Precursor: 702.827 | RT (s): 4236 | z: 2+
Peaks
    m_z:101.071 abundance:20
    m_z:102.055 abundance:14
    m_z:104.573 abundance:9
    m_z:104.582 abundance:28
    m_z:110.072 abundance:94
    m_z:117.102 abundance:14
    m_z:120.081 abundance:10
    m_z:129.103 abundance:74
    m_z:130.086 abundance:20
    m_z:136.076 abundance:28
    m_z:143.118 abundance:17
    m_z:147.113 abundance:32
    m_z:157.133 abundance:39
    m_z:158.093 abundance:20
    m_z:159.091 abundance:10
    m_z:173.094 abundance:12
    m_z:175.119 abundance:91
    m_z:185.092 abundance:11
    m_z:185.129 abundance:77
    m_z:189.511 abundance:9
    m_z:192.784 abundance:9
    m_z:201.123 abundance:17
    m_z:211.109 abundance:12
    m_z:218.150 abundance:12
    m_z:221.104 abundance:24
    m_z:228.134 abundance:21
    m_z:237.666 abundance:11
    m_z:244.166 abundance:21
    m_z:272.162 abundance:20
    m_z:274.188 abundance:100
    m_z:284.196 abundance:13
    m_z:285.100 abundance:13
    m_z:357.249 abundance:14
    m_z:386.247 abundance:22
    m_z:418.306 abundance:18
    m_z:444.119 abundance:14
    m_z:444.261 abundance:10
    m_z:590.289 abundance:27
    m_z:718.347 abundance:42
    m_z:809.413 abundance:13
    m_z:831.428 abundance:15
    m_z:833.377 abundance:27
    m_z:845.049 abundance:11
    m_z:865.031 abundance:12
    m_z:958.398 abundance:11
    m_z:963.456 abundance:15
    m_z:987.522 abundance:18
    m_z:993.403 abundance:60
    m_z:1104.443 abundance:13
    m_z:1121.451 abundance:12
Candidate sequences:
1. LAVQC[Carbamidomethyl]DGAGGSDVR	almost certain, 99%
Modifications: carbamidomethylation on C5; Share of listed intensity explained: 45%; Protein match: Ubiquinone biosynthesis hydroxylase, UbiH/UbiF/VisC/COQ6 family (L490_3816, A0ABR4RBW7); Taxon: Bordetella bronchiseptica
Identified fragments:
- y2+, 274.188
- y1+, 175.119
- b2+, 185.129
- y10+, 993.403
- y8+, 718.347
- a2+, 157.133
- y6+, 590.289
- y9+, 833.377
- VQ internal, 228.134
- y1-NH3+, 158.093
- Q immonium, 101.071
- y11-NH3+, 1104.443
- b3+, 284.196
- y11+, 1121.451

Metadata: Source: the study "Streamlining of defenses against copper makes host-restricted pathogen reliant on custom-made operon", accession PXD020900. Species of origin: Bordetella bronchiseptica. The study examines how Bordetella species cope with copper excess. Bacteria grown in Stainer-Scholte medium with or without 2 mM CuSO4 were analysed by shotgun proteomics of soluble and insoluble fractions to find copper-induced proteins. Sample conditions: material: cells; medium: Stainer-Scholte medium. Proteins were proteolysed with trypsin. Instrument: Q Exactive.